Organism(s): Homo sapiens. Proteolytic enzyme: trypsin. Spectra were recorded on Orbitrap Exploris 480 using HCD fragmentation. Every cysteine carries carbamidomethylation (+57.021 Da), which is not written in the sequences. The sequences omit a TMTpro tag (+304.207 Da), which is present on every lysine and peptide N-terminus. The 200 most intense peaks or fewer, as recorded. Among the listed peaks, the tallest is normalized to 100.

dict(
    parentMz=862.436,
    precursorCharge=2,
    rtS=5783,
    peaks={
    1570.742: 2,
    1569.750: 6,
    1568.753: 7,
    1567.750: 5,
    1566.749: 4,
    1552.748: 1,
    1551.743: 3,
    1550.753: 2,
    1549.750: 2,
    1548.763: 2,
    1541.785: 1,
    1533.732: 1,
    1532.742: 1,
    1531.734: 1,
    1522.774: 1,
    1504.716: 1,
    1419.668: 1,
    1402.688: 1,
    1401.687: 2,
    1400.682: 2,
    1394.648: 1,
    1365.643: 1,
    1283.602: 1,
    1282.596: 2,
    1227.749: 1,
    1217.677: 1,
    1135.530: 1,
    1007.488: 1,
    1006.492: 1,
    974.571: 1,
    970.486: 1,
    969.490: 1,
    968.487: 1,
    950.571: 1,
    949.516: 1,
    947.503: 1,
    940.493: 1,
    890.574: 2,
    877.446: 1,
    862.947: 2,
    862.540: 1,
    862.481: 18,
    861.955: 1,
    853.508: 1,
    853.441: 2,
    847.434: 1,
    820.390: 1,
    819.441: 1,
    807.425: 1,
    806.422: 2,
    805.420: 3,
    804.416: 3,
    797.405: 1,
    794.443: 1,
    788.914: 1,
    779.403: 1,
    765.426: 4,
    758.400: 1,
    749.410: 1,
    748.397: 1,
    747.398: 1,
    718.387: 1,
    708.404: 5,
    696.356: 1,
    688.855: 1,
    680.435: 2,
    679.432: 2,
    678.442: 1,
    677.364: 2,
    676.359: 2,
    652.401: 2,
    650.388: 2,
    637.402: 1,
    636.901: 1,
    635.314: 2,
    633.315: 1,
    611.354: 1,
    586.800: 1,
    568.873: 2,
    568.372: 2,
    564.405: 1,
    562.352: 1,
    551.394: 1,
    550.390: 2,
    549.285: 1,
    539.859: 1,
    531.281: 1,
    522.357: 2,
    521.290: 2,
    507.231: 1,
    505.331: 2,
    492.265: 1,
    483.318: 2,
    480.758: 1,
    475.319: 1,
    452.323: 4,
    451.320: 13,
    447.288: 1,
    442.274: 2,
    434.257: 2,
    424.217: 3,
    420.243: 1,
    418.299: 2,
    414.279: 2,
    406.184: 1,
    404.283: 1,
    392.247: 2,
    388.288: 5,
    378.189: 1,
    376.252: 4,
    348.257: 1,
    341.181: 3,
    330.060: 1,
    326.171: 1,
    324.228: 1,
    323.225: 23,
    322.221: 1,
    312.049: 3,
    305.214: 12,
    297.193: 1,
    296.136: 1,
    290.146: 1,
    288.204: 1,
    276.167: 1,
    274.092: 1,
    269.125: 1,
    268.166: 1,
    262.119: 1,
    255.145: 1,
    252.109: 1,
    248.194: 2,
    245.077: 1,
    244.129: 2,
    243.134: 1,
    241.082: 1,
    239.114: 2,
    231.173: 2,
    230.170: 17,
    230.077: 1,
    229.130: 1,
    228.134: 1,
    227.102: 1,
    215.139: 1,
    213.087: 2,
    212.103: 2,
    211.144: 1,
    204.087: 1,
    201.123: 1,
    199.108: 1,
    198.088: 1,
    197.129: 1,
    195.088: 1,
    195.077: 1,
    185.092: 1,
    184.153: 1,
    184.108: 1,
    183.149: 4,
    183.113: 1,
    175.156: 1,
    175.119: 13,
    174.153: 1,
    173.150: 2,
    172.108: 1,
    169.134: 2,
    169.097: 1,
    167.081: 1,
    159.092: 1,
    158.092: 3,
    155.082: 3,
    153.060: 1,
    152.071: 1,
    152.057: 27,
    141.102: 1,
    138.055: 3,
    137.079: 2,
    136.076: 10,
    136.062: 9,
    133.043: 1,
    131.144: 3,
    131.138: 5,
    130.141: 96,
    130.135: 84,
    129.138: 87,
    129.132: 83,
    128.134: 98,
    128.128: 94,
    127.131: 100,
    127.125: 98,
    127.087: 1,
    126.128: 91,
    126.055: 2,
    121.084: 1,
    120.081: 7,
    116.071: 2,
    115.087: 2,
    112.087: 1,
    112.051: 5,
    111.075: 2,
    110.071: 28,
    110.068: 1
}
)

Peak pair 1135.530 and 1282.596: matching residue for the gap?
The residue matching the gap of 147.066 is phenylalanine (F), residue mass 147.068.

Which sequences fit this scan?
1. HFEELETIMDR, probability 0.99

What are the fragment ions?
127.131: reporter ion
127.125: reporter ion
128.134: reporter ion
130.141: reporter ion
128.128: reporter ion
126.128: reporter ion
129.138: reporter ion
130.135: reporter ion
129.132: reporter ion
110.071: immonium H
175.119: y1
305.214: whole tag
120.081: immonium F
131.138: reporter ion
131.144: reporter ion
158.092: y1-NH3
442.274: b1
1550.753: b10 M+1
635.314: y5
1549.750: b10
1282.596: y10
414.279: a1
111.075: immonium H M+1
586.800: b7-H2O++
877.446: y7
121.084: immonium F M+1
1531.734: b10-H2O
847.434: b4
1283.602: y10 M+1
1135.530: y9
480.758: b5++
290.146: y2
112.087: immonium R-NH3
718.387: b3
1007.488: y8 M+1
1006.492: y8
1532.742: b10-H2O M+1

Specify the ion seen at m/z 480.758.
Assignment for m/z 480.758: b5++, i.e. the first 5 residues (HFEEL), charge 2+.

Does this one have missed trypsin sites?
None.

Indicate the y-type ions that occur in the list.
y1, y2, y5, y7, y8, y9 and y10.

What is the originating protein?
SWI/SNF complex subunit SMARCC1 (SMARCC1, Q92922), residues 913 to 923 (other genes whose proteins hold it: 1).